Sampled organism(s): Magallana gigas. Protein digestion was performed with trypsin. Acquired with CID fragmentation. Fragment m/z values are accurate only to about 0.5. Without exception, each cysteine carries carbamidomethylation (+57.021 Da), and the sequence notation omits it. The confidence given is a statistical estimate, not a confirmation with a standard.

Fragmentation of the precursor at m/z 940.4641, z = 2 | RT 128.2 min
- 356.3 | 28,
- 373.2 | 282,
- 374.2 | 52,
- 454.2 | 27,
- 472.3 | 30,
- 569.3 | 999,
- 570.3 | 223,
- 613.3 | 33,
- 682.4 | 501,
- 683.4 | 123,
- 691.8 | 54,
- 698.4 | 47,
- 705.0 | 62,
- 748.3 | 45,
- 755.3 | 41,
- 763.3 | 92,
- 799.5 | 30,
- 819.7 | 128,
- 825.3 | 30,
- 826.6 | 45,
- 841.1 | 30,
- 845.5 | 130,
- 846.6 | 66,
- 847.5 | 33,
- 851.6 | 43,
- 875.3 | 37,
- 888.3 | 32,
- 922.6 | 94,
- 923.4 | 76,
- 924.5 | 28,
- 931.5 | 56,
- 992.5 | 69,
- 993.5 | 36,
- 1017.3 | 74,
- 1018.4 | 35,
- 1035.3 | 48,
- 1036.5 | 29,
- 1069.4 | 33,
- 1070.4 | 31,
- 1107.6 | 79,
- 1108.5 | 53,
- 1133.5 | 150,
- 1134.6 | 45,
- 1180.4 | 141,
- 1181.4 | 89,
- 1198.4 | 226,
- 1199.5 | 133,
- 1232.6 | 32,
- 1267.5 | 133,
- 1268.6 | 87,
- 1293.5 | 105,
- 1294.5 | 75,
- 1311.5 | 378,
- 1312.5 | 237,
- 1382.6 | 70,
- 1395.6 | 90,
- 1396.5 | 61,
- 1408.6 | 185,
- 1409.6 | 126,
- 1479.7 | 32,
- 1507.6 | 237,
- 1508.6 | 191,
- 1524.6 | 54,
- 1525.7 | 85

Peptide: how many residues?
Residue count: 15.

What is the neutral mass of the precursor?
1878.914 Da, obtained as 2 × (m/z − 1.00728).

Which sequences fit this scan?
#1 ELLEQCDFYLPVPTR (confidence 99%)

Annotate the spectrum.
356.3 (b3) | 373.2 (y3) | 374.2 (y3 isotope) | 454.2 (y4-H2O) | 472.3 (y4) | 569.3 (y5) | 570.3 (y5 isotope) | 613.3 (b5) | 682.4 (y6) | 683.4 (y6 isotope) | 698.4 (y11++) | 755.3 (b6-H2O) | 763.3 (y12++) | 819.7 (y13++) | 845.5 (y7) | 846.6 (y7 isotope) | 888.3 (b7) | 931.5 (precursor-H2O++) | 992.5 (y8) | 993.5 (y8 isotope) | 1035.3 (b8) | 1036.5 (b8 isotope) | 1107.6 (y9) | 1108.5 (y9 isotope) | 1180.4 (b9-H2O) | 1198.4 (b9) | 1199.5 (b9 isotope) | 1267.5 (y10) | 1268.6 (y10 isotope) | 1293.5 (b10-H2O) | 1311.5 (b10) | 1312.5 (b10 isotope) | 1395.6 (y11) | 1396.5 (y11 isotope) | 1408.6 (b11) | 1409.6 (b11 isotope) | 1479.7 (a12) | 1507.6 (b12) | 1508.6 (b12 isotope) | 1524.6 (y12)

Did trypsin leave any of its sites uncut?
No, none.